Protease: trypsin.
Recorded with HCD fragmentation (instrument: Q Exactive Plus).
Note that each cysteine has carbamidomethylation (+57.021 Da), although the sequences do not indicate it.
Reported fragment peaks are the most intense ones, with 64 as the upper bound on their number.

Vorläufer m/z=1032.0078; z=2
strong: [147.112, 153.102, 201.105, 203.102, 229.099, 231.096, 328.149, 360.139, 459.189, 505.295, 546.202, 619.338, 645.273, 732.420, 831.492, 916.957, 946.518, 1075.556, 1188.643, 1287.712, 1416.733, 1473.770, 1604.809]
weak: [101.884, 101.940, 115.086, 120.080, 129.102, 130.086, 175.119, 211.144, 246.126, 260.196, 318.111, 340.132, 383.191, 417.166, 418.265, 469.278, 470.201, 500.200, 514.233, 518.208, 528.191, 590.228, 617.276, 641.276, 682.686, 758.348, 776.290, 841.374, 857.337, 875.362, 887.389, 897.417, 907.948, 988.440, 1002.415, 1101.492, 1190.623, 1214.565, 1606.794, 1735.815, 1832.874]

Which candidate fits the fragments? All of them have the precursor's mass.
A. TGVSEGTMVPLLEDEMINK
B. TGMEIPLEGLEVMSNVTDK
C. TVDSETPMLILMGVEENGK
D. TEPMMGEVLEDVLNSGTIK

Answer: D, TEPMMGEVLEDVLNSGTIK.

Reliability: 0.99
Peak identities:
* 129.102 = y1-H2O
* 130.086 = y1-NH3
* 147.112 = y1
* 201.105 = internal PM-CO
* 203.102 = a2
* 229.099 = internal PM
* 231.096 = b2
* 260.196 = y2
* 318.111 = internal MGE
* 328.149 = b3
* 360.139 = internal PMM
* 418.265 = y4
* 459.189 = b4
* 505.295 = y5
* 546.202 = internal PMMGE
* 590.228 = b5
* 619.338 = y6
* 645.273 = internal PMMGEV
* 732.420 = y7
* 776.290 = b7
* 831.492 = y8
* 875.362 = b8
* 907.948 = y17-H2O++
* 916.957 = y17++
* 946.518 = y9
* 988.440 = b9
* 1075.556 = y10
* 1188.643 = y11
* 1287.712 = y12
* 1473.770 = y14
* 1604.809 = y15